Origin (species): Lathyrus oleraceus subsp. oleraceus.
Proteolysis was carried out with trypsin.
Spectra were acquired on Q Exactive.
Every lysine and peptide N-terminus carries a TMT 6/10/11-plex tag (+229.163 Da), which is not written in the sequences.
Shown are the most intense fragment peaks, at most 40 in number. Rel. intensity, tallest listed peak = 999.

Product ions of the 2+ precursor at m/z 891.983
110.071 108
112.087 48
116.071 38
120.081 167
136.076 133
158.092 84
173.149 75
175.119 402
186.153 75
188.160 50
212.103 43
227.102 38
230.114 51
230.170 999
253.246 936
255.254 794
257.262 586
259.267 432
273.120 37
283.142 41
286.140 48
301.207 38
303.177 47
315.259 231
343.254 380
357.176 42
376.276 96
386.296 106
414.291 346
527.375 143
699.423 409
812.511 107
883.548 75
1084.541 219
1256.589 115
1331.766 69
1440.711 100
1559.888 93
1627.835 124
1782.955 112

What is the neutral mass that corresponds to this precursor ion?
The calculation (m/z − 1.00728) × 2 returns 1781.951 Da.

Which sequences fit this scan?
LAIGDLATQYFADR
Estimated probability: 99%

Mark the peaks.
112.087: imm(R-NH3)
120.081: imm(F)
136.076: imm(Y)
158.092: y1-NH3
175.119: y1
230.170: tag ion
273.120: y2-NH3
286.140: internal-IGD
315.259: a1
343.254: b1
357.176: internal-AIGD
386.296: a2
414.291: b2
527.375: b3
699.423: b5
812.511: b6
883.548: b7
1084.541: y9
1256.589: y11
1440.711: y13
1782.955: prec

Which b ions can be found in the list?
b1, b2, b3, b5, b6 and b7.

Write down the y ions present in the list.
y1, y9, y11 and y13.

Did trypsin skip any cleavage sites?
No, none.